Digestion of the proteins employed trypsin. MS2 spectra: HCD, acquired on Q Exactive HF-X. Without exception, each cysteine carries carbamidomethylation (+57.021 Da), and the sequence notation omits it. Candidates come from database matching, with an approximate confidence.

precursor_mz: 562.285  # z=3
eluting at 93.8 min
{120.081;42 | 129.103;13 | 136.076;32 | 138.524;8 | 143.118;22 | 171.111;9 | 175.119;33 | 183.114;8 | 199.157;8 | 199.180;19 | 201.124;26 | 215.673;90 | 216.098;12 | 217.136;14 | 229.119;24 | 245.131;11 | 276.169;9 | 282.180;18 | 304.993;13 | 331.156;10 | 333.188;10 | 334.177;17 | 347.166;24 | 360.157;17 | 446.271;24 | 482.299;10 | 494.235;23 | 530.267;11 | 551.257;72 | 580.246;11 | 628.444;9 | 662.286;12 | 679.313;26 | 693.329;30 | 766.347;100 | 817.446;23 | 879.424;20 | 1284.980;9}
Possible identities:
- IDMIGYLISQGFGDR 99%
Modifications: none
Elemental formula: C75H117N19O23S
Calculated mass: 1683.8290 Da
Explained intensity: 68%
Bonds covered: 11 of 14
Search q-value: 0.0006
Observed mass: 1683.833 Da
Labelled peaks: imm(F) = 120.081 | imm(Y) = 136.076 | internal-IG-CO = 143.118 | internal-IG = 171.111 | y1 = 175.119 | a2 = 201.124 | internal-SQ = 216.098 | internal-MI-CO = 217.136 | b2 = 229.119 | internal-MI = 245.131 | y6-H2O 2+ = 331.156 | internal-IGY = 334.177 | y3 = 347.166 | b3 = 360.157 | y4 = 494.235 | b5 = 530.267 | y5 = 551.257 | y6-NH3 = 662.286 | y6 = 679.313 | b6 = 693.329 | y7 = 766.347 | y8 = 879.424